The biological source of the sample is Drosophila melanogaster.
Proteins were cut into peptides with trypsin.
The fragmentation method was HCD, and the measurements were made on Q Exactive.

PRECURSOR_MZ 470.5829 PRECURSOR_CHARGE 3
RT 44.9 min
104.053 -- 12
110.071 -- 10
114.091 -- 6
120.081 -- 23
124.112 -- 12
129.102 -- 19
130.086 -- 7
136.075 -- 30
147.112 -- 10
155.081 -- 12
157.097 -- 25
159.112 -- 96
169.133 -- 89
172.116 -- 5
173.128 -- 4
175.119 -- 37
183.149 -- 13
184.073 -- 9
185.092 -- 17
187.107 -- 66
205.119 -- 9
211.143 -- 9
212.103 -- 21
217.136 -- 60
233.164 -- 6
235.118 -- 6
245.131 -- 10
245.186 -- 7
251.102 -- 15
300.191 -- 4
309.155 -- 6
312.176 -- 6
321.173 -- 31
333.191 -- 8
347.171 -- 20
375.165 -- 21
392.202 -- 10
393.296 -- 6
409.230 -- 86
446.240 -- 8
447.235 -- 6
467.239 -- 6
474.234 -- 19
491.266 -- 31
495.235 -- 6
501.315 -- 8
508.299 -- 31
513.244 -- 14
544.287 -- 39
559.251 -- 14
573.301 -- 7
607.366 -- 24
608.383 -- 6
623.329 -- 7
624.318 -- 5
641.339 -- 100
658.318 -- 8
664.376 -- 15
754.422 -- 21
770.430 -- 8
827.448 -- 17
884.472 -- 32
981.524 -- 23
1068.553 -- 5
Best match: IMPSPGGYVVPHR - high, 99%
PTMs: none | Formula: C64H100N18O16S | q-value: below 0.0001
Ion assignments: 409.23 -> y3, 217.14 -> a2, 175.12 -> y1, 884.47 -> y8, 491.27 -> y9^2, 508.30 -> y4, 136.08 -> imm. Y, 607.37 -> y5, 981.52 -> y9, 212.10 -> internal-PGG, 375.17 -> internal-PGGY, 474.23 -> internal-PGGYV, 827.45 -> y7, 559.25 -> internal-PSPGGY, 104.05 -> imm. M, 110.07 -> imm. H, 392.20 -> y3-NH3, 245.13 -> b2, 205.12 -> y3^2, 770.43 -> y6, 573.30 -> internal-PGGYVV, 312.18 -> y2, 1068.55 -> y10